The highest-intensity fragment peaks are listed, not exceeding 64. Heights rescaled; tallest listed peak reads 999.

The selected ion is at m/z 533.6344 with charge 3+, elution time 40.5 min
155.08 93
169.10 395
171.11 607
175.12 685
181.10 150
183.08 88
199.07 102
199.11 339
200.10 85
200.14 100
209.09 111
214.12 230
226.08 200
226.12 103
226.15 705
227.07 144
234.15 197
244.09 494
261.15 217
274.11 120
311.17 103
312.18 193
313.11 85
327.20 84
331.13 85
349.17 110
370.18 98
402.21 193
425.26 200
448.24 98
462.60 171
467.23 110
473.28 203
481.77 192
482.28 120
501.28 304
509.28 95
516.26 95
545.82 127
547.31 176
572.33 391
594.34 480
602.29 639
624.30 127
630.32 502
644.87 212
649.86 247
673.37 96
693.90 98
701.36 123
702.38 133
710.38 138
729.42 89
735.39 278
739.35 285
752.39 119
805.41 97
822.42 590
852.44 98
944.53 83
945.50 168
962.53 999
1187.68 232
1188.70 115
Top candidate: AAAPTPKPLKDTFNK
Probability correct: 99%
Modified residues: none; Molecular formula: C73H119N19O21; Precursor error: -0.9 ppm; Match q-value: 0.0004; Source protein: Histone-like DNA-binding protein (Rmet_4742, Q1LE22); Organism: Cupriavidus metallidurans; Peptide ends: one end was not made by the enzyme; Residues whose order the peaks leave open: P8-L9, T12-F13, N14-K15
Annotation: 214.12 b3; 261.15 y2; 311.17 b4; 327.20 internal TPK; 462.60 y12+++; 481.77 y8++; 509.28 b6; 545.82 b11++; 594.34 y10++; 624.30 y5; 644.87 y11++; 702.38 internal PLKDTF; 752.39 y6; 944.53 y8-H2O; 945.50 y8-NH3; 962.53 y8; 1187.68 y10

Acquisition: Species of origin: Cupriavidus metallidurans CH34. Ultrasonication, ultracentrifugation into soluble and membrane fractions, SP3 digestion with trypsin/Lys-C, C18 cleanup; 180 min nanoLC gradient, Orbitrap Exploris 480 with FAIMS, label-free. Recorded for this sample: medium: Tris-buffered mineral salt medium with sodium gluconate. Enzyme: trypsin. Data were collected with HCD fragmentation on Orbitrap Exploris 480.